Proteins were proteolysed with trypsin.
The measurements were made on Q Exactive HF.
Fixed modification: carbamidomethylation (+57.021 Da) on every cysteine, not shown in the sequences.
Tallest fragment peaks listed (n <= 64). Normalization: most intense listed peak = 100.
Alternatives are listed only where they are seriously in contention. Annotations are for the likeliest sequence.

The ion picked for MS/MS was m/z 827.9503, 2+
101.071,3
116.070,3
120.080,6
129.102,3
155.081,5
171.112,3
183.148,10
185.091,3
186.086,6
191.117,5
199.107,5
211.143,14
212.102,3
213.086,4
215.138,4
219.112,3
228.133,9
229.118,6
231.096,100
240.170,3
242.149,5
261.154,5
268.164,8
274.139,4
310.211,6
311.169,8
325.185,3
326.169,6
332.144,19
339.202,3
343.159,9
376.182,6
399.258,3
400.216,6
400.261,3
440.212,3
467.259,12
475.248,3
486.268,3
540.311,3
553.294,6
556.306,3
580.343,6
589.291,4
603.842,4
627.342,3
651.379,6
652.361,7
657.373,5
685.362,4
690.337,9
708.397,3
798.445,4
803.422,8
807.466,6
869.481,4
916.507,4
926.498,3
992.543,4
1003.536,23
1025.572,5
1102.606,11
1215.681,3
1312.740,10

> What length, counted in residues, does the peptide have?
Residue count: 16.

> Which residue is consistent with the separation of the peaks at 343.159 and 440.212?
For a gap of 97.053, the match is proline (P), with residue mass 97.053.

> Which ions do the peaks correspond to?
129.102,y1-H2O
228.133,b3
261.154,y2
310.211,internal PLV
326.169,internal LDP
343.159,b4
376.182,y3
440.212,b5
475.248,y4
553.294,b6
589.291,y5
652.361,b7
690.337,y6
803.422,y7
916.507,y8
1003.536,y9
1102.606,y10
1215.681,y11
1312.740,y12

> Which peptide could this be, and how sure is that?
GGLDPLVSLLTNVDNK
P(correct): 99%

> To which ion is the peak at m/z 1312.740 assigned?
Identity of m/z 1312.740: y12 - the last 12 residues (PLVSLLTNVDNK), charge 1+.